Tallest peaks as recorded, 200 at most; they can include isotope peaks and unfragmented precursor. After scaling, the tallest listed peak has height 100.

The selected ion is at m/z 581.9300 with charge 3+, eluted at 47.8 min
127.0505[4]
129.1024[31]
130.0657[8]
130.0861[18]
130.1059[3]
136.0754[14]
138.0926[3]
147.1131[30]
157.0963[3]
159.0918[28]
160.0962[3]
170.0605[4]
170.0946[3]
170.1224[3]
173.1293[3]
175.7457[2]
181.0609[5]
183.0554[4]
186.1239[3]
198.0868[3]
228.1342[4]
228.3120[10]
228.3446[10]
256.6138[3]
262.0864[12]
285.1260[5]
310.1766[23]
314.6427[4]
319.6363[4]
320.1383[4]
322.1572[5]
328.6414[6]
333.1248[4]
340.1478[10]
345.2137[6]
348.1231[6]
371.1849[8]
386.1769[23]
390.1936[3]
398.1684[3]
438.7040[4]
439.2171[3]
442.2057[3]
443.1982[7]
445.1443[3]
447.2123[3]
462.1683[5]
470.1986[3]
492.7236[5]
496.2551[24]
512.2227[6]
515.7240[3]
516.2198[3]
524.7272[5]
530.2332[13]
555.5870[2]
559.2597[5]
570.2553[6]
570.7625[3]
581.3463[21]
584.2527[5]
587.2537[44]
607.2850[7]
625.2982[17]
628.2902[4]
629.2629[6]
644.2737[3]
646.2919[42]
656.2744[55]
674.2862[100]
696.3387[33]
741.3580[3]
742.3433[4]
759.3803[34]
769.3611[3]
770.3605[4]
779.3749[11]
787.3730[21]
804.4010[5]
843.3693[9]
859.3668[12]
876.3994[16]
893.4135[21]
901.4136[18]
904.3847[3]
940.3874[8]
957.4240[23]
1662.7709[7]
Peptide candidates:
- RNDGSGSINM(+15.99)AEWYK (0.99)
PTMs: oxidation on M10
Molecular formula: C73H110N22O26S
Theoretical neutral mass: 1742.7682 Da
Intensity explained: 75%
Backbone bonds with an ion: 12 of 14
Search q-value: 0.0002
Order taken from the database: R1-D3
Ion assignments: 147.11 y1, 310.18 y2, 496.26 y3, 625.30 y4, 696.34 y5, 843.37 y6, 957.42 y7, 386.18 b3, 443.20 b4, 530.23 b5, 587.25 b6, 674.29 b7, 787.37 b8, 901.41 b9, 524.73 b10²⁺, 129.10 y1-H2O, 130.09 y1-NH3, 607.29 y4-H2O, 779.37 y6-CH4SO, 893.41 y7-CH4SO, 940.39 y7-NH3, 512.22 b5-H2O, 256.61 b5-H2O²⁺, 285.13 b6-H2O²⁺, 656.27 b7-H2O, 328.64 b7-H2O²⁺, 769.36 b8-H2O, 442.21 b9-H2O²⁺, 515.72 b10-H2O²⁺, 559.26 a6, 646.29 a7, 759.38 a8, 228.13 internal IN, 262.09 internal NM(+15.99), 333.12 internal NM(+15.99)A, 348.12 internal M(+15.99)AE, 462.17 internal NM(+15.99)AE, 136.08 imm Y, 159.09 imm W, 130.11 y1-H2O 13C, 160.10 imm W 13C

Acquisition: The sample is from Kingella kingae PYKK081. Proteomic identification of proteins in purified type IV pili from wild-type Kingella kingae strain KK03, used to find the minor pilins that make up the pilus. A single pilus preparation was analysed; the rest of the study used genetics, adherence, motility and transformation assays. Experimental condition: strain: KK03; genotype: wild type; material: purified type IV pili; medium: chocolate agar. Cleavage enzyme: trypsin. Spectrometer: Orbitrap Exploris 480.